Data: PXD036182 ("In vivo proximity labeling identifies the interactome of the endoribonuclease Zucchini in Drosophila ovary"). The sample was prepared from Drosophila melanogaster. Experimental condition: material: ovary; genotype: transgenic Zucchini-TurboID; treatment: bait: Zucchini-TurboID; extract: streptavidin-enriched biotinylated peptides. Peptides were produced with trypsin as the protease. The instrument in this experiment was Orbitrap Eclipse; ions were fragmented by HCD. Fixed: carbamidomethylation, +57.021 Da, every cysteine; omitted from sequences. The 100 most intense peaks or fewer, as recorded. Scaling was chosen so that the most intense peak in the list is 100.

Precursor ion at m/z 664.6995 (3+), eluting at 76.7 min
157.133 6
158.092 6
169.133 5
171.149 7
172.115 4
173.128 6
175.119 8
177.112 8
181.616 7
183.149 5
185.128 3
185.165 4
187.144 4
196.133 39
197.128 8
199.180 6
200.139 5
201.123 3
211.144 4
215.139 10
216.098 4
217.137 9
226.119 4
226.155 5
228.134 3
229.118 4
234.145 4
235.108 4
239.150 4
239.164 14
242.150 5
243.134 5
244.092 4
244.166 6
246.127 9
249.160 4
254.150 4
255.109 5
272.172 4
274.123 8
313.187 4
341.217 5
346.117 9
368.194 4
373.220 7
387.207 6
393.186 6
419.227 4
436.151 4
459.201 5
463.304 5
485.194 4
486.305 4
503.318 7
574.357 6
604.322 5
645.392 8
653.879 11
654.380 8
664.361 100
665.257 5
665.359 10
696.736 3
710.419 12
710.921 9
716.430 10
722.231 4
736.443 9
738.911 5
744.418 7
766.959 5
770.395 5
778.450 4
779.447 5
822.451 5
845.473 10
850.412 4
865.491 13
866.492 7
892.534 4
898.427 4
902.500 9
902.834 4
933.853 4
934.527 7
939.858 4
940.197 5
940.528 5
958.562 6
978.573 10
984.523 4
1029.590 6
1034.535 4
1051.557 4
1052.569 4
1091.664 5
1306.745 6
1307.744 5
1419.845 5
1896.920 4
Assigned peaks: a2 at 171.15, y4-NH3²⁺ at 215.14, y2 at 234.15, y5 at 503.32, y6 at 574.36, y7 at 645.39, y8 at 716.43, y9 at 845.47, b8 at 850.41, y10 at 958.56, y11 at 1029.59, b10 at 1034.54
Candidates:
* VVCLGSSFIALEAAAGLVSK (confidence 90%)
Elemental formula: C89H150N22O27S
Calculated monoisotopic mass: 1991.0761 Da
Precursor error: +0.3 ppm
Explained intensity: 12%
Bonds covered: 9 of 19